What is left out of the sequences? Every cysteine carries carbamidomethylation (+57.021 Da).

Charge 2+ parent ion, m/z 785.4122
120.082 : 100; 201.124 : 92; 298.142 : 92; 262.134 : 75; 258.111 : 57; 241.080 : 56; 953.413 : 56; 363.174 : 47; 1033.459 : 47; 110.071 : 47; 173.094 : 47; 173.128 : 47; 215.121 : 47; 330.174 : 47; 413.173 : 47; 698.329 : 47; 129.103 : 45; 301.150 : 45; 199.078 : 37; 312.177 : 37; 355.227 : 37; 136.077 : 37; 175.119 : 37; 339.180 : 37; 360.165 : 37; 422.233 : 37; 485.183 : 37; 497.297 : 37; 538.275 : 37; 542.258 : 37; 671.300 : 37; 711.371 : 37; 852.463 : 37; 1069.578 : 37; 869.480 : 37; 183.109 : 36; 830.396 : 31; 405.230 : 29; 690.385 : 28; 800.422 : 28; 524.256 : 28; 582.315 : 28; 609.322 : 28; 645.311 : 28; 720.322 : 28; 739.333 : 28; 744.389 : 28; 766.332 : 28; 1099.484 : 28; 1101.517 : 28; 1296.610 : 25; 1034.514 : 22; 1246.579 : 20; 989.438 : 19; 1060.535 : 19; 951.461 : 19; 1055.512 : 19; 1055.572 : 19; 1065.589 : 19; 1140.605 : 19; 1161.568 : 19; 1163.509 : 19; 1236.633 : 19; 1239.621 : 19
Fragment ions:
m/z 609.322: y5
m/z 869.480: y7
m/z 1069.578: y9
m/z 173.094: b2
m/z 301.150: b3
m/z 129.103: y1-H2O
m/z 852.463: y7-NH3
m/z 413.173: b4-NH3
m/z 830.396: b8-H2O
m/z 120.082: imm. F
m/z 136.077: imm. Y
Peptide matches:
  TAQEATVFLALYDK (90%)
Modifications: none
Calculated monoisotopic mass: 1568.8086 Da
Mass error: +0.8 ppm
Explained intensity: 21%
Bond coverage: 5 of 13
Source protein: Dynein axonemal heavy chain 8 (DNAH8, G1T585)
Position in protein: 2281-2294
Species: Oryctolagus cuniculus
Residues whose order the peaks leave open: T1-A2, E4-A5, T6-V7, F8-L9, A10-K14

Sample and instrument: The sample derives from Oryctolagus cuniculus cuniculus. The sample: strain: paternal line R; material: spermatozoa. Digested with trypsin. Data acquired on TripleTOF 5600.